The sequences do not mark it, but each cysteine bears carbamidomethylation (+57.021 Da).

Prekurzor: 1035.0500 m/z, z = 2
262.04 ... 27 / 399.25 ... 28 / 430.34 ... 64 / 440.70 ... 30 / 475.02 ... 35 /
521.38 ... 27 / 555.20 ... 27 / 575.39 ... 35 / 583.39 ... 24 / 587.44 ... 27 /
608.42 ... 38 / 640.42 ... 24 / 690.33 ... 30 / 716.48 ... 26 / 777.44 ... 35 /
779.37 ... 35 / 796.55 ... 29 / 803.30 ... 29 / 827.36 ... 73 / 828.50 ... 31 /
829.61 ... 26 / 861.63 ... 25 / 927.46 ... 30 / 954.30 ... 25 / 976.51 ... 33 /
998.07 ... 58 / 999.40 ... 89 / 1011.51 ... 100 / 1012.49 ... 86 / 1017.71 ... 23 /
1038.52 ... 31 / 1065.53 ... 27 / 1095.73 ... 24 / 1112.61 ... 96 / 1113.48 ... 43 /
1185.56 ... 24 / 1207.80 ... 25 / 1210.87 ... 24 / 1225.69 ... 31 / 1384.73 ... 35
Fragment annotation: y2+ at 262.04; y4+ at 430.34; y7+ at 827.36; y9+ at 1011.51; y10+ at 1112.61; y11+ at 1225.69; b4+ at 399.25; y7+ iso1 at 828.50; y10+ iso1 at 1113.48
Peptide call: VVVTSSISAITPSPNWPADK [90%]
Chemical formula: C93H149N23O30 | Calculated mass: 2068.0841 Da | Error: +0.7 ppm | Measured neutral mass: 2068.085 Da

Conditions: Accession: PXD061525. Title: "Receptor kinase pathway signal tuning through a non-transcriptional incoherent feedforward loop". The material is from Arabidopsis thaliana. Recorded for this sample: treatment: CLE45 peptide; material: roots; dose: 20 nM; time: 3 h treatment; extract: anti-GFP immunoprecipitate, gel lane 15-250 kDa. The peptides result from digestion with trypsin. Acquisition instrument: Orbitrap Fusion. Fragment tolerance: 0.5 m/z.